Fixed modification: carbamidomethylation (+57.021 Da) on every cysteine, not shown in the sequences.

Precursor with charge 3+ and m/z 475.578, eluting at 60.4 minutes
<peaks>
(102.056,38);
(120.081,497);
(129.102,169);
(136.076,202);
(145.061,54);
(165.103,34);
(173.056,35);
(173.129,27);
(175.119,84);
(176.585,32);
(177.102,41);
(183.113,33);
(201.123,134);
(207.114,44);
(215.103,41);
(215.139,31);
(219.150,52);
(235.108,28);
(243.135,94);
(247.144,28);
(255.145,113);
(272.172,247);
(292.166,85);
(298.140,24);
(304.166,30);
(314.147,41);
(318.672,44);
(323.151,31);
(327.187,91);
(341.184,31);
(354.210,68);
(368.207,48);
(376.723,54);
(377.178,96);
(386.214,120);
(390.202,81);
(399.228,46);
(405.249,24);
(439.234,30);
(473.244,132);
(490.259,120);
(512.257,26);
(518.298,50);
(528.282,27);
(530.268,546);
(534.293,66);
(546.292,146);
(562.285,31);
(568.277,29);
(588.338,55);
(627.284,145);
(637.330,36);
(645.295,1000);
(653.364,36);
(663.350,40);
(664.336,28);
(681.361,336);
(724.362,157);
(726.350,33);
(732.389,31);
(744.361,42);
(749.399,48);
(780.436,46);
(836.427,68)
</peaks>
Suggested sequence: YKLEFVDGSNPR (confidence 99%)
Mods: none | Molecular formula: C64H97N17O20 | Calculated monoisotopic mass: 1423.7096 Da | Explained intensity: 71% | Bond coverage: 10 of 11 | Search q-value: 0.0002 | Protein match: Fibronectin type-III domain-containing protein (WBGene00107389, A0A8R1UDF7) | Neutral mass: 1423.712 Da
Peak assignments: y6 at 645.295, y5 at 530.268, Imm-F at 120.081, b5 at 681.361, y2 at 272.172, Imm-Y at 136.076, y6-H2O at 627.284, y4 at 473.244, y3 at 386.214, y2-NH3 at 255.145, int LE at 243.135, b2 at 292.166, y1 at 175.119, int LEF at 390.202, b4 at 534.293, int GS at 145.061, int FV-CO at 219.150, int KLEF at 518.298, b6 at 780.436, y7 at 744.361, int VD at 215.103, y6-H2O++ at 314.147, b5-H2O at 663.350, Imm-E at 102.056, a5 at 653.364, int DG at 173.056, y7-H2O at 726.350, y6++ at 323.151, int LE-CO at 215.139, b5++ at 341.184, b10-H2O++ at 568.277, b5-NH3 at 664.336, int FV at 247.144, y5-H2O at 512.257, b3 at 405.249

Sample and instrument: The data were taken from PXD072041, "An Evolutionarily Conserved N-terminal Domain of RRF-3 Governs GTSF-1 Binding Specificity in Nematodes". Species in the dataset: Caenorhabditis briggsae and Pristionchus pacificus. Experimental condition: material: whole animals (gravid adults); genotype: wild type; treatment: IgG control (rabbit IgG); time: adult; extract: immunoprecipitation. The enzyme used for digestion was trypsin. Instrument: Q Exactive Plus; fragmentation: HCD.